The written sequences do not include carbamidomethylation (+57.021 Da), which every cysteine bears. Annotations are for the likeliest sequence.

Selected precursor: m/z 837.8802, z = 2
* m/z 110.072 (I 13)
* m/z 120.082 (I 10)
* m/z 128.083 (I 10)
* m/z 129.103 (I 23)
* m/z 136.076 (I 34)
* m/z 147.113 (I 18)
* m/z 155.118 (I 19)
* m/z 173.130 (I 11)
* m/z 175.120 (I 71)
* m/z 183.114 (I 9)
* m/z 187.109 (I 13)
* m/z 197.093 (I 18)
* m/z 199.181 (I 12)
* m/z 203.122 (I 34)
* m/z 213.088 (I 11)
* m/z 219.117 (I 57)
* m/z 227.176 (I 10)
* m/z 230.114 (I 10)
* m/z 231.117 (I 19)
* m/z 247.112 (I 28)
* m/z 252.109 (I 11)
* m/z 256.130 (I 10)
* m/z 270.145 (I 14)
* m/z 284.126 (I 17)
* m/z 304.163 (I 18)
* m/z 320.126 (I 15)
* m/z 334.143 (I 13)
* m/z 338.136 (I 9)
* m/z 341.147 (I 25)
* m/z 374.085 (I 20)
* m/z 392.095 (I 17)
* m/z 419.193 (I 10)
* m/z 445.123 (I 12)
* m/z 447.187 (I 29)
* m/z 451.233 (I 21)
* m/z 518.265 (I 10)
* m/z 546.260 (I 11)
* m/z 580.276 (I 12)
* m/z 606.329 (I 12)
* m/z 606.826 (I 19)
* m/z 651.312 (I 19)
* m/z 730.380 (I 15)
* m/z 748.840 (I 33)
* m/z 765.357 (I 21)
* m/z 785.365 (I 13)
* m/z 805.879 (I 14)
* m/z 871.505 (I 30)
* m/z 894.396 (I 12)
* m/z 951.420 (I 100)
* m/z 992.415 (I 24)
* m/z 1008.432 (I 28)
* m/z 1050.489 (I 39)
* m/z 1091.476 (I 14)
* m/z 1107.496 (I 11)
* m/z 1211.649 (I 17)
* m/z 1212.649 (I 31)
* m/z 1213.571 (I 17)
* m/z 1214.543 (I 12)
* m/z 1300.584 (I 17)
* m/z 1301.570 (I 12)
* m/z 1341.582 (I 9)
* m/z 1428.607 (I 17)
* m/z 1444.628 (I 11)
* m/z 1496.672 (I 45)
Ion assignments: no assignments
Candidate sequences: unassigned

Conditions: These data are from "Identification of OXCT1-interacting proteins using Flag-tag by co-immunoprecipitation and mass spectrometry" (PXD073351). Source species: Homo sapiens. Experimental condition: strain: Huh7; material: cells; extract: Flag immunoprecipitate, in-gel trypsin digest. The digestion used trypsin. Instrument and fragmentation method: Q Exactive HF-X, HCD.